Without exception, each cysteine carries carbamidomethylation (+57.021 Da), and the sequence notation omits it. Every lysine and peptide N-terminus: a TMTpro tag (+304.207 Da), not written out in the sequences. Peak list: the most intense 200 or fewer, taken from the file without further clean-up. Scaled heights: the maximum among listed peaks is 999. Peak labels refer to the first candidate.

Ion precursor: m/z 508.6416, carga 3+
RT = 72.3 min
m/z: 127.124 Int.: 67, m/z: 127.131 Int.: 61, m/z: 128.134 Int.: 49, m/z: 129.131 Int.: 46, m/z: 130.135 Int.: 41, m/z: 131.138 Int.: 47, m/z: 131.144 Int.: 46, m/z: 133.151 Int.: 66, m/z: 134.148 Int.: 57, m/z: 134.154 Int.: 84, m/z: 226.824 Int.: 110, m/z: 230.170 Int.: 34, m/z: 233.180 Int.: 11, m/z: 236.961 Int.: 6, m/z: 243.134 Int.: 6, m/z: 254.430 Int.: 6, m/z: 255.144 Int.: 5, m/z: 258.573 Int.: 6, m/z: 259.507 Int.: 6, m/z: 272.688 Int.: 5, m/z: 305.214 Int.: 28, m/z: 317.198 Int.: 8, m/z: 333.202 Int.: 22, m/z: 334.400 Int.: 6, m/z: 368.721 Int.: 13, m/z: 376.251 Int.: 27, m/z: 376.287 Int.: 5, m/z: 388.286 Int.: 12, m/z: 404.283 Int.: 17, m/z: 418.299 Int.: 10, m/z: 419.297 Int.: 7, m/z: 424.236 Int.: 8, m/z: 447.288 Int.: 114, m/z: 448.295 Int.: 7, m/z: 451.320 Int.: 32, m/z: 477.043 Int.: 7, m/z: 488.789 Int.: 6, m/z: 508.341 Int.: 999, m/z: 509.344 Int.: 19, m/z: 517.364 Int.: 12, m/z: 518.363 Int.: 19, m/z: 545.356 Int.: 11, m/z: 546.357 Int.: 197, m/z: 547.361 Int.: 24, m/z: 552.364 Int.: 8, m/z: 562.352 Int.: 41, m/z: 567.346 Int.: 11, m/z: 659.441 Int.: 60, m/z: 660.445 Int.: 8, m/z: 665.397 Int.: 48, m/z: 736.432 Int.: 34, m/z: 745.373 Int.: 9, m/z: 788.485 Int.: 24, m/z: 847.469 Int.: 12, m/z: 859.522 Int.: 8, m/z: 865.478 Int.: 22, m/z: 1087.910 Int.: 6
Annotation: 451.320: y1; 665.397: y3; 333.202: y3^2+; 736.432: y4; 368.721: y4^2+; 865.478: y5; 376.251: b1; 447.288: b2; 546.357: b3; 659.441: b4; 788.485: b5; 859.522: b6; 847.469: y5-18; 424.236: y5-18^2+; 419.297: a2; 518.363: a3; 243.134: int. IE; 305.214: tag ion; 127.124: tag reporter; 127.131: tag reporter; 128.134: tag reporter; 129.131: tag reporter; 130.135: tag reporter; 131.138: tag reporter; 131.144: tag reporter; 133.151: tag reporter; 134.148: tag reporter; 134.154: tag reporter; 448.295: b2 iso1; 547.361: b3 iso1; 660.445: b4 iso1
Candidate sequences:
  AAVIEAMT(-h2o)K | 0.40
Observed mass: 1522.903 Da

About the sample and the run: The proteins were cleaved with trypsin. Instrument of acquisition: Orbitrap Fusion Lumos.